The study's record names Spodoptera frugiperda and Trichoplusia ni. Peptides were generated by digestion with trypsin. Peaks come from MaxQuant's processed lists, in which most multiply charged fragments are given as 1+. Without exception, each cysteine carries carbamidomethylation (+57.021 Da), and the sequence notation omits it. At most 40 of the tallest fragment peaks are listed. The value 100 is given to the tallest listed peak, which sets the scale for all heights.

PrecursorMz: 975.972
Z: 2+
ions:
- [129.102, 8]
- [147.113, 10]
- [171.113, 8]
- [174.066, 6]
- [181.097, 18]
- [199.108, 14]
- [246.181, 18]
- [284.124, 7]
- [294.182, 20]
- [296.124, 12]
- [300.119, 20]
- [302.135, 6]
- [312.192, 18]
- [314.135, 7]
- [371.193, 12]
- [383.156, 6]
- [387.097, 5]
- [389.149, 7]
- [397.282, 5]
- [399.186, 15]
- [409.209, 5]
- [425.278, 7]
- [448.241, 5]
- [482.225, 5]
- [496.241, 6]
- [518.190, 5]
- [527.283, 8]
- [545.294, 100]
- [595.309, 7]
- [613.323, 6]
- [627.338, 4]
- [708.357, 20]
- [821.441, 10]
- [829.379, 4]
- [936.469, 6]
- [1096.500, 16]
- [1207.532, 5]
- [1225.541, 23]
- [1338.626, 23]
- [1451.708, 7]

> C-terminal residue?
Lysine, K.

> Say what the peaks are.
129.10 = y1-18, 147.11 = y1, 171.11 = internal-PT-28, 181.10 = internal-PT-18, 199.11 = internal-PT, 246.18 = y2, 284.12 = b3-18, 294.18 = internal-PTL-18, 296.12 = internal-DPT-18, 300.12 = internal-SDP, 302.14 = b3, 312.19 = internal-PTL, 314.14 = internal-DPT, 371.19 = a4, 389.15 = internal-CDL, 399.19 = b4, 425.28 = internal-PTLL, 448.24 = y4, 482.23 = b5-18, 518.19 = internal-LECD, 527.28 = y5-18, 545.29 = y5, 595.31 = b6-18, 613.32 = b6, 708.36 = y6, 821.44 = y7, 936.47 = y8, 1096.50 = y9, 1207.53 = y10-18, 1225.54 = y10, 1338.63 = y11, 1451.71 = y12

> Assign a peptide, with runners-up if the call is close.
VSDPTLLECDLYPSDVK [very high]

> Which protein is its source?
alanine transaminase (LOC118272351, A0A9R0D8L3, Spodoptera frugiperda), residues 118 to 134.